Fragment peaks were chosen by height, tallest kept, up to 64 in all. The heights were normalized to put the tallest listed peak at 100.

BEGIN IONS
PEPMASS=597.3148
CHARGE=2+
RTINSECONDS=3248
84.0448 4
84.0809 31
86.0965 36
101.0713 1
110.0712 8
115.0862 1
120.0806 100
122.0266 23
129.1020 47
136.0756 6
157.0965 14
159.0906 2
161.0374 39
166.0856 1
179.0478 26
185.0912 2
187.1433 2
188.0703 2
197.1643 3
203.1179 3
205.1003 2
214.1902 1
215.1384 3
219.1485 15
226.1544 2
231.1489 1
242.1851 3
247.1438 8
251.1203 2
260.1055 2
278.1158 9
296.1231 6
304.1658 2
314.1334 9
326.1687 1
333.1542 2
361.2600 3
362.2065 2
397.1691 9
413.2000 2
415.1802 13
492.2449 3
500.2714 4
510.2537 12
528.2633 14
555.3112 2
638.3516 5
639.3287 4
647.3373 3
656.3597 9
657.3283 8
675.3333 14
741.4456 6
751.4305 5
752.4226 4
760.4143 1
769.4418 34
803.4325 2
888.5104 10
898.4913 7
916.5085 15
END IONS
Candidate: KLPSETIFVGC (almost certain, 99%)
Monoisotopic mass: 1192.6162 Da
Mass error: -1.0 ppm
Bond coverage: 7 of 10
Source protein: Gem-associated protein 4 (GEMIN4, P57678)
Location: 307-317
Peak identities: {"120.08": "F immonium", "129.10": "int. VG-28", "161.04": "y2-18", "86.10": "L/I immonium", "769.44": "b7", "84.08": "K-17 immonium", "179.05": "y2", "122.03": "y1", "219.15": "int. FV-28", "916.51": "b8", "157.10": "int. VG", "675.33": "int. PSETIF", "528.26": "int. PSETI", "415.18": "int. PSET", "888.51": "a8", "656.36": "b6", "278.12": "y3", "314.13": "int. PSE", "247.14": "int. FV", "898.49": "b8-18", "296.12": "int. PSE-18", "741.45": "a7", "638.35": "b6-18", "751.43": "b7-18", "84.04": "E-18 immonium", "752.42": "b7-17", "242.19": "b2", "215.14": "int. TI", "185.09": "int. PS", "187.14": "int. TI-28", "555.31": "b5", "260.11": "y3-18", "362.21": "int. TIF", "304.17": "int. FVG", "214.19": "a2"}

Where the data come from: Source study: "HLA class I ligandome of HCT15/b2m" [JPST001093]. The sample is from Homo sapiens. No digest: the peptides were measured without adding a protease. Measured on Q Exactive.